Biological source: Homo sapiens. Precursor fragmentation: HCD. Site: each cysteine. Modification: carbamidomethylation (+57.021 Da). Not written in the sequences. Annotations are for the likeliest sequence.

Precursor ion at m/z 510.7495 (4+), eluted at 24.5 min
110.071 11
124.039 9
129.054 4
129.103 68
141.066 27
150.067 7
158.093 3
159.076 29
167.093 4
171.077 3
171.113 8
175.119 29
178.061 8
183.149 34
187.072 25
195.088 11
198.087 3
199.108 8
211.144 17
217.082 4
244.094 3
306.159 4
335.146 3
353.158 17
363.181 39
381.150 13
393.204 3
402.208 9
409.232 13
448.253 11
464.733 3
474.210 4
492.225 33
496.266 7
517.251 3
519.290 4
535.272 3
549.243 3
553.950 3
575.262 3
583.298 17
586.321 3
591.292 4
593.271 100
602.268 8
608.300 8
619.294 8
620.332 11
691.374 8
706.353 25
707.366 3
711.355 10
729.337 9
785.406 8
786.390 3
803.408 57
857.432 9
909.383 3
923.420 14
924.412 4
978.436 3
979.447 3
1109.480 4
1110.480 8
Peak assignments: y1 +R 175.119, y2 +M 306.159, y3 +G 363.181, y4 +E 492.225, y5 +T 593.271, y6 +L 706.353, y7 +P 803.408, y7^2 402.208, y15^3 553.950, b2 +GE 187.072, b3 +G 244.094, b4 +H 381.150, b10 978.436, b11 +M 1109.480, b12^2 +K 619.294, y1-NH3 158.093, y4-H2O 474.210, y5-H2O 575.262, y7-H2O 785.406, y7-NH3 786.390, y7-H2O^2 393.204, a2 159.076, a4 353.158, int GH-CO 167.093, int PL-CO 183.149, int GH 195.088, int PL 211.144, int Q[+0.9840]S 217.082, H immonium 110.071, b10 13C 979.447
Leading candidate: GEGHARPQ[+0.9840]SGMKPLTEGMR
Match confidence: 0.99
Modified residues: deamidation on Q8 | Chemical formula: C83H138N28O28S2 | Theoretical neutral mass: 2038.9677 Da | Mass error: +0.6 ppm | Explained intensity: 62% | Source protein: Diphthine methyltransferase (DPH7, Q9BTV6) | Taxon: Homo sapiens | Measured neutral mass: 2038.969 Da | Order not shown by the fragments: G1-E2, A5-G10